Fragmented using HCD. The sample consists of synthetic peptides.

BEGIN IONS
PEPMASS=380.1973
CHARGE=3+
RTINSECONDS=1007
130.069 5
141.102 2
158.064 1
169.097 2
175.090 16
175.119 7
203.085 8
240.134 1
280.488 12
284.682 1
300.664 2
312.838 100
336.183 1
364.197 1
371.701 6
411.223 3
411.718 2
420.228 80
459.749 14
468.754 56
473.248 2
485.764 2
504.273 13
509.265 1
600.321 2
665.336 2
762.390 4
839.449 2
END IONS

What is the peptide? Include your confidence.
  MAPPAAPGRDR (confident, 99%)

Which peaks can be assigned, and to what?
* 141.10 = int. AP-CO
* 169.10 = int. AP
* 175.09 = a2
* 175.12 = y1
* 203.09 = b2
* 240.13 = int. PAA
* 280.49 = y8(3+)
* 300.66 = y5(2+)
* 312.84 = y9(3+)
* 336.18 = y6(2+)
* 371.70 = y7(2+)
* 411.22 = y8-H2O(2+)
* 411.72 = y8-NH3(2+)
* 420.23 = y8(2+)
* 459.75 = y9-H2O(2+)
* 468.75 = y9(2+)
* 504.27 = y10(2+)
* 600.32 = y5
* 839.45 = y8